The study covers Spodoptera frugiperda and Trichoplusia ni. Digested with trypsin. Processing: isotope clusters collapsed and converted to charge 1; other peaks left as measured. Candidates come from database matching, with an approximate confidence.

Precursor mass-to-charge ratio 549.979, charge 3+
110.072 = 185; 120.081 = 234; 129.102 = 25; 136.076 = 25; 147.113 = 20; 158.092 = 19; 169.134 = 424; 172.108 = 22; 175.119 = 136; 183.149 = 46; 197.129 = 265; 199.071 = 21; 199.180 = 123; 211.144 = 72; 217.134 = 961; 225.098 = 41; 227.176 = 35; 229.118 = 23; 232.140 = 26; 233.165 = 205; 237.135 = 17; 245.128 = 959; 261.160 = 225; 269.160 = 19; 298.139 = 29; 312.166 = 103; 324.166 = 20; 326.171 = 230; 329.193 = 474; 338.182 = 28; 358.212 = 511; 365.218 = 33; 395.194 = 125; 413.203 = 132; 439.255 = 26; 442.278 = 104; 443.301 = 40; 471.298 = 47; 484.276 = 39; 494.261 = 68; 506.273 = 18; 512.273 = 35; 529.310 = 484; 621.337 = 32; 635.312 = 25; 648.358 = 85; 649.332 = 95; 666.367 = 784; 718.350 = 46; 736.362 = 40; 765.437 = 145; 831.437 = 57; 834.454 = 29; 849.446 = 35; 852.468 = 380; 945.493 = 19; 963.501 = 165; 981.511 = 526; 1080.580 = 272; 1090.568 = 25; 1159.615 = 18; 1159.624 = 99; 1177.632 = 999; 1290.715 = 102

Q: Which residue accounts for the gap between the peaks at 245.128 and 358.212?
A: The distance between the peaks is 113.084, which fits the residue mass of leucine or isoleucine (L/I), 113.084.

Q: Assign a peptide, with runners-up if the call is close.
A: PFLLPVESVHSIPGR [0.99]

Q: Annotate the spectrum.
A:
y_1: 175.119
y_2: 232.140
y_3: 329.193
y_4: 442.278
y_5: 529.310
y_6: 666.367
y_7: 765.437
y_8: 852.468
y_9: 981.511
y_10: 1080.580
y_11: 1177.632
y_12: 1290.715
b_2: 245.128
b_3: 358.212
b_4: 471.298
y_1-NH3: 158.092
y_3-NH3: 312.166
y_6-H2O: 648.358
y_8-H2O: 834.454
y_9-H2O: 963.501
y_11-H2O: 1159.624
a_2: 217.134
a_4: 443.301
PV-CO internal: 169.134
LP-CO internal: 183.149
PV internal: 197.129
LL-CO internal: 199.180
LP internal: 211.144
HS internal: 225.098
LL internal: 227.176
VE internal: 229.118
FL-CO internal: 233.165
VH internal: 237.135
FL internal: 261.160
SVH internal: 324.166
PVE internal: 326.171
HSI internal: 338.182
PVES internal: 413.203
LPVE internal: 439.255
PVESV internal: 512.273
PVESVH internal: 649.332
imm H: 110.072
imm F: 120.081

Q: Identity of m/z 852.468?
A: The identity of the m/z 852.468 peak is y_8: the last 8 residues (SVHSIPGR), charge 1+.

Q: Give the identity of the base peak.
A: The annotation at m/z 1177.632 is y_11, which stands for the last 11 residues (PVESVHSIPGR), charge 1+.

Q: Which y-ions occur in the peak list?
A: y1, y2, y3, y4, y5, y6, y7, y8, y9, y10, y11 and y12.

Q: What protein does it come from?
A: Elongation factor Tu (LOC118266754, A0A2H1X2I4, Spodoptera frugiperda), residues 258 to 272; the same sequence is also encoded elsewhere (other genes: 1).